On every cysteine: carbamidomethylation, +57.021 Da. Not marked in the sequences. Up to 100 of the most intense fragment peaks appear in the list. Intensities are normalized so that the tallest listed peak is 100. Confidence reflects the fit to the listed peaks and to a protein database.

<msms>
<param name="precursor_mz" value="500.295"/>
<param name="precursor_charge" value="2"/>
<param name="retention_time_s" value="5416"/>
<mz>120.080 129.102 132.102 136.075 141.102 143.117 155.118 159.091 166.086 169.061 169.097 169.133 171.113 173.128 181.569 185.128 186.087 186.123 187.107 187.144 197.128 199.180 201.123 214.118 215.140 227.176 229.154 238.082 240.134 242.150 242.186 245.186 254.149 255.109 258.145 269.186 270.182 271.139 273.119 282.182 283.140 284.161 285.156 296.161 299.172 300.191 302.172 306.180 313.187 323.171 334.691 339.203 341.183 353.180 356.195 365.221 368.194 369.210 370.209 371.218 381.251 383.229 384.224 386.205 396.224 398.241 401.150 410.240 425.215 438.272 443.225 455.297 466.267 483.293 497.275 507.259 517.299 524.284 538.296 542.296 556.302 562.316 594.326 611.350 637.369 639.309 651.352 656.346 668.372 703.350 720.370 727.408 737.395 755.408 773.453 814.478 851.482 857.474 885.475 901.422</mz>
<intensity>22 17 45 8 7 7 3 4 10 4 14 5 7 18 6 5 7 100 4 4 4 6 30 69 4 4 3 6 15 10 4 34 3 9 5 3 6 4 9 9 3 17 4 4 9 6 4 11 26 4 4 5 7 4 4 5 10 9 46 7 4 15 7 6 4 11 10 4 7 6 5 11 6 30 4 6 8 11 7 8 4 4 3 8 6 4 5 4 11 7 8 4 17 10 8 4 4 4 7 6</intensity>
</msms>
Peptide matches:
- NVVGIQGSLL	99%
Modified residues: none
Molecular formula: C44H78N12O14
Calculated monoisotopic mass: 998.5760 Da
Intensity explained: 58%
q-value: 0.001
Source protein: Double-stranded RNA-specific editase 1 (ADARB1, P78563)
Location: 564-573
Observed mass: 998.575 Da
Identified fragments:
132.102: y1
143.117: internal GI-CO
171.113: internal GI
173.128: internal SL-CO
186.087: internal QG
186.123: a2
201.123: internal SL
214.118: b2
227.176: y2-H2O
240.134: internal GSL-H2O
242.150: internal IQ
245.186: y2
255.109: internal QGS-H2O
258.145: internal GSL
270.182: internal VGI
273.119: internal QGS
296.161: b3-NH3
299.172: internal GIQ
313.187: b3
353.180: b4-NH3
356.195: internal GIQG
370.209: b4
386.205: internal IQGS
398.241: internal VGIQ
455.297: a5
466.267: b5-NH3
483.293: b5
517.299: y5
594.326: b6-NH3
611.350: b6
651.352: b7-NH3
668.372: b7
727.408: a8
737.395: b8-H2O
755.408: b8

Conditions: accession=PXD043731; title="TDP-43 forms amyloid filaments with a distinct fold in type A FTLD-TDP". Material from Homo sapiens was analysed. The digesting enzyme was chymotrypsin. Mass spectrometer: Orbitrap Eclipse. Fragmentation method: HCD.